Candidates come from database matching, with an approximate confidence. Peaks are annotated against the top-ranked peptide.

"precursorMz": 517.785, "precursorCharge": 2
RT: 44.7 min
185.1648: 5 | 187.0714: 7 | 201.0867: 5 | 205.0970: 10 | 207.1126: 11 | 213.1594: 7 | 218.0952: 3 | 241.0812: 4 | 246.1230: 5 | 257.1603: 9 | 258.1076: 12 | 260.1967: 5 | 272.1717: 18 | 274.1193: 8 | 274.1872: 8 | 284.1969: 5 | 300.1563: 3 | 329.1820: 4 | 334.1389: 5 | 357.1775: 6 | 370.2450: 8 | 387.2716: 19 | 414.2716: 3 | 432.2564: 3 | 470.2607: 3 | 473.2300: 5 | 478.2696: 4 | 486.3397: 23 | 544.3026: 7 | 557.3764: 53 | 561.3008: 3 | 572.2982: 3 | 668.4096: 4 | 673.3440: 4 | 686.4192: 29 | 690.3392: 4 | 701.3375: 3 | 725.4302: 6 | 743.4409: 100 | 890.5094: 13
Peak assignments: int VL-28 at 185.1648, int GE at 187.0714, int EA at 201.0867, int FG at 205.0970, int VL at 213.1594, y2-17 at 257.1603, int GEA at 258.1076, b3-18 at 274.1193, y2 at 274.1872, int AVL at 284.1969, int EAV at 300.1563, int FGE at 334.1389, int GEAV at 357.1775, y3-17 at 370.2450, y3 at 387.2716, y4 at 486.3397, y5 at 557.3764, y6-18 at 668.4096, y6 at 686.4192, y7-18 at 725.4302, y7 at 743.4409, y8 at 890.5094
Best hit: GSFGEAVLVR
Est. probability: 0.99
Calculated mass: 1033.5556 Da | Matched intensity: 79% | Cleavages seen: 7 of 9 | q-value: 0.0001 | From protein: non-specific serine/threonine protein kinase (LMXM_08_29_2570, E9ALG7) | Position in protein: 29-38 | Order not shown by the fragments: G1-S2, V9-R10

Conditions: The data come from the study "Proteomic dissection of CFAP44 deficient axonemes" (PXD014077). This one is from Leishmania mexicana MHOM/GT/2001/U1103. Proteolysis was carried out with trypsin. MS/MS on Q Exactive, fragmentation by HCD.